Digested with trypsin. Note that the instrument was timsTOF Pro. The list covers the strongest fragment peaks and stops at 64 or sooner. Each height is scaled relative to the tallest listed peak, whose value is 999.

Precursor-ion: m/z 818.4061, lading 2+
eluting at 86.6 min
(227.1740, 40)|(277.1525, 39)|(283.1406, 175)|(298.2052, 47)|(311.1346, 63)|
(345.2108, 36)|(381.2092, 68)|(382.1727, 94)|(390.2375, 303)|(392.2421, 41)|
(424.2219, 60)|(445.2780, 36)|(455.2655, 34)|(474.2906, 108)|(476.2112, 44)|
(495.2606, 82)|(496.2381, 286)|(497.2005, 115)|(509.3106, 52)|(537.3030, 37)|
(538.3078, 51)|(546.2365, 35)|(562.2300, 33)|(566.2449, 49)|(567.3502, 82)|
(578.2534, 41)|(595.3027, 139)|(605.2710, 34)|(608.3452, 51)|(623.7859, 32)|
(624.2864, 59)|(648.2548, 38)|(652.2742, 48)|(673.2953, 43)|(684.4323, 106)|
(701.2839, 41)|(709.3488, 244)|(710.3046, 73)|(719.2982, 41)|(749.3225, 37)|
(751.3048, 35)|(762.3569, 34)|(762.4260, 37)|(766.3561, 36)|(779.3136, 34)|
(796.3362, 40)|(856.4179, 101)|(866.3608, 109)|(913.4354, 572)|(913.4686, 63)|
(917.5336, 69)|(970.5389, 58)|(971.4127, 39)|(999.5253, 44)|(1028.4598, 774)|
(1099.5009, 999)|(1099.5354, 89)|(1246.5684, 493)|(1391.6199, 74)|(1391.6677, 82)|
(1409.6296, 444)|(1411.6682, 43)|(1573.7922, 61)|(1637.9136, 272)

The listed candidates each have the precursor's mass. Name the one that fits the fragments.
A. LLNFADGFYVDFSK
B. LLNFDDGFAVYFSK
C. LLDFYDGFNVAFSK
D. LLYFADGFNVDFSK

D

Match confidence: secure, 99%
Identified fragments:
227.1740	b2
277.1525	int LY
283.1406	int YF-28
311.1346	int YF
381.2092	y3
382.1727	int YFA
390.2375	b3
424.2219	int LYF
476.2112	int FNVD
495.2606	int LYFA
496.2381	y4
497.2005	int YFAD
509.3106	a4
537.3030	b4
595.3027	y5
608.3452	b5
623.7859	y11^2+
709.3488	y6
856.4179	y7
913.4354	y8
1028.4598	y9
1099.5009	y10
1246.5684	y11
1391.6199	y12-18
1409.6296	y12